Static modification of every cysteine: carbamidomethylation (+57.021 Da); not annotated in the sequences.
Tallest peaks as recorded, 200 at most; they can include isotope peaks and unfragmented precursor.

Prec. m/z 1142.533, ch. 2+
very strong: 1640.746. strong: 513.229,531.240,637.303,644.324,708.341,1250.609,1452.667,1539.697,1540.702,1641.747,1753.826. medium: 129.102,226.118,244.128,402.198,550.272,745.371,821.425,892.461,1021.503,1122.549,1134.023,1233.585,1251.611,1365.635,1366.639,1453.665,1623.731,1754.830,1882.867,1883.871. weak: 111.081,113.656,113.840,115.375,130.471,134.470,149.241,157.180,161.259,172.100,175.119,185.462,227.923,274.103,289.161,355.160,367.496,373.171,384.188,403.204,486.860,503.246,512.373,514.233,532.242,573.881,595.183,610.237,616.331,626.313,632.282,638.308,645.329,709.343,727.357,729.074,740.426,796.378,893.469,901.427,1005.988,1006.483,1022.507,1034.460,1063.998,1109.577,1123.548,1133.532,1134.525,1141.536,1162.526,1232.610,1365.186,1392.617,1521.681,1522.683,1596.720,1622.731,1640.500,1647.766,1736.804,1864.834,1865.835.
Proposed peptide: SADKEITSSDQTEALASFNNR, probability 0.99
Modified residues: none | Bond coverage: 17 of 20 | Residues the ladder does not order: S1-D3, F18-N19
Labelled peaks:
175.119	y1
289.161	y2
550.272	y4
637.303	y5
708.341	y6
821.425	y7
892.461	y8
1021.503	y9
1122.549	y10
1250.609	y11
1365.635	y12
1452.667	y13
1539.697	y14
1640.746	y15
1753.826	y16
1882.867	y17
1005.988	y18++
274.103	b3
402.198	b4
531.240	b5
644.324	b6
745.371	b7
1034.460	b10
1162.526	b11
632.282	b12++
1392.617	b13
1647.766	b16
1232.610	y11-H2O
1233.585	y11-NH3
1521.681	y14-H2O
1522.683	y14-NH3
1622.731	y15-H2O
1623.731	y15-NH3
1736.804	y16-NH3
1865.835	y17-NH3
384.188	b4-H2O
513.229	b5-H2O
626.313	b6-H2O
727.357	b7-H2O
901.427	b9-H2O
1864.834	b18-NH3
503.246	a5
616.331	a6
1134.525	a11
1133.532	precursor-H2O++
244.128	internal-DK
355.160	internal-DKE-H2O
373.171	internal-DKE
403.204	b4 M+1
514.233	b5-H2O M+1
532.242	b5 M+1
638.308	y5 M+1
645.329	b6 M+1
709.343	y6 M+1
893.469	y8 M+1
1006.483	y18++ M+1
1022.507	y9 M+1
1123.548	y10 M+1
1251.611	y11 M+1
1366.639	y12 M+1
1453.665	y13 M+1
1540.702	y14 M+1
1641.747	y15 M+1
1754.830	y16 M+1
1883.871	y17 M+1

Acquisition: The sample was sourced from Prevotella intermedia ATCC 25611 = DSM 20706. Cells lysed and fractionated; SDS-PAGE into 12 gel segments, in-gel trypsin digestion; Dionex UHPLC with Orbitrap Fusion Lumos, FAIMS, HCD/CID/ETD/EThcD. Recorded for this sample: strain: ATCC 25611. Protease for the digest: trypsin. MS/MS acquired on Orbitrap Fusion Lumos.